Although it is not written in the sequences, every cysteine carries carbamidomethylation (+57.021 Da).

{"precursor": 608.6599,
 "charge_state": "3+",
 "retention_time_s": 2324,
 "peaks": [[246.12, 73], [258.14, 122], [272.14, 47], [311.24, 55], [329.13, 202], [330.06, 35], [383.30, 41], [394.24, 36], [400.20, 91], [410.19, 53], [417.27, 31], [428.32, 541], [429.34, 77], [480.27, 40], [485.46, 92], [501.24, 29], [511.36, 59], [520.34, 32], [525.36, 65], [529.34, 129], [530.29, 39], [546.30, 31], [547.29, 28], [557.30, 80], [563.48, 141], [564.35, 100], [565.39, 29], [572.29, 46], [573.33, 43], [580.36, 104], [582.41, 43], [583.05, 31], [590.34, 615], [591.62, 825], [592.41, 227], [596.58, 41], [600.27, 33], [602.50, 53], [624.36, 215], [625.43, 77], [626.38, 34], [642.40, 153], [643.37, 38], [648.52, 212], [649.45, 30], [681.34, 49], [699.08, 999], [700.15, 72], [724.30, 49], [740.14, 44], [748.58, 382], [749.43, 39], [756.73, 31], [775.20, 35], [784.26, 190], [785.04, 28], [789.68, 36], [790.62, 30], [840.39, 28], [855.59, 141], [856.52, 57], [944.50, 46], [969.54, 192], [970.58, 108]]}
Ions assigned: 246.12 y2 +AR, 557.30 y5 +PVD, 969.54 y9, 485.46 y9^2+, 563.48 y10^2+ +R, 591.62 y11^2+ +G, 648.52 y12^2+ +I, 699.08 y13^2+ +T, 748.58 y14^2+ +V, 784.26 y15^2+ +A, 258.14 b3 +SGL, 329.13 b4 +A, 529.34 b6 +VT, 642.40 b7 +I, 855.59 b9 +GR, 311.24 b4-H2O, 511.36 b6-H2O, 624.36 b7-H2O, 400.20 a5, 428.32 b5 or b9^2+, 530.29 b6 13C, 625.43 b7-H2O 13C, 643.37 b7 13C, 856.52 b9 13C, 970.58 y9 13C
Candidate: SGLAVTIGRPGEEPVDAR
Confidence: 99%
Modifications: none
Elemental formula: C77H130N24O27
Theoretical neutral mass: 1822.9537 Da
Error: +2.3 ppm
Backbone bonds with an ion: 9 of 17
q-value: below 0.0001
Observed mass: 1822.958 Da
Residues whose order the peaks leave open: S1-L3, P10-E13, P14-D16, A17-R18

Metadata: The origin of the sample is Cutibacterium granulosum DSM 20700. The sample was digested using trypsin. Acquisition details: instrument Orbitrap Fusion Lumos, fragmentation CID. MS2 resolution: low (0.5 m/z tolerance).